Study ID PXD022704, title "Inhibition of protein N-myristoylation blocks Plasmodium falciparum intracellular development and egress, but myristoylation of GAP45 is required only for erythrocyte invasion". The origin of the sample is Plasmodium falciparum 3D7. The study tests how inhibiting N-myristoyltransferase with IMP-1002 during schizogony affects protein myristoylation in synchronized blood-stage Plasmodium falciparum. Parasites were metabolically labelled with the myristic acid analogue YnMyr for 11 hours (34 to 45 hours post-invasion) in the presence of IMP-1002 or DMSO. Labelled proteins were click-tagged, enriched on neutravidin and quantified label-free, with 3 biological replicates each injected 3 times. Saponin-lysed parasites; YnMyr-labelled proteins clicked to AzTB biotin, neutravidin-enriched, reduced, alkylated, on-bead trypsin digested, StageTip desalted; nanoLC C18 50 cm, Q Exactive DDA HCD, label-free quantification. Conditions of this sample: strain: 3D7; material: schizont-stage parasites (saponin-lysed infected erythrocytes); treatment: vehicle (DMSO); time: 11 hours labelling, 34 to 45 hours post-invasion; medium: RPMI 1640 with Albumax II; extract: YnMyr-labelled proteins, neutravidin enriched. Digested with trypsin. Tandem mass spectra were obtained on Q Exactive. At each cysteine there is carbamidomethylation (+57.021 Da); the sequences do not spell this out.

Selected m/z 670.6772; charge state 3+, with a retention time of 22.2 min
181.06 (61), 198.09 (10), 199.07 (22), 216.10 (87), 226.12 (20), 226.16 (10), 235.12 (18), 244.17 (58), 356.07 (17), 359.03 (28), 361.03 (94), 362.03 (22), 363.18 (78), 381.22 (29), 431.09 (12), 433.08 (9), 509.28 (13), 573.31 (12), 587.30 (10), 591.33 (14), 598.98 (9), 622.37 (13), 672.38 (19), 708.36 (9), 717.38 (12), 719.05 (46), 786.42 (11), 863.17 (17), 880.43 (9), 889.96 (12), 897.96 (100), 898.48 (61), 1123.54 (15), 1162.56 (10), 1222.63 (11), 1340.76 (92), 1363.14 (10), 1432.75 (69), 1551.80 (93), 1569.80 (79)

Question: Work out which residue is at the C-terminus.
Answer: Lysine, written K.

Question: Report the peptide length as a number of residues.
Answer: Peptide length = 18 residues.

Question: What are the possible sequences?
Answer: SQPQHPLVNSGDQLQHPK
Confidence: secure

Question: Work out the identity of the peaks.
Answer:
y16^2	897.96
y14-H2O	1551.80
b2	216.10
y14	1569.80
internal PQH	363.18
y13	1432.75
y2	244.17
y3	381.22
b2-NH3	199.07
internal QP	226.12
internal PQHPLV	672.38
internal HP	235.12
y10	1123.54
y5	622.37
y4	509.28
internal PQHPL	573.31
y11	1222.63
b2-H2O	198.09
y2-H2O	226.16
y16^3	598.98
y13-NH3^2	708.36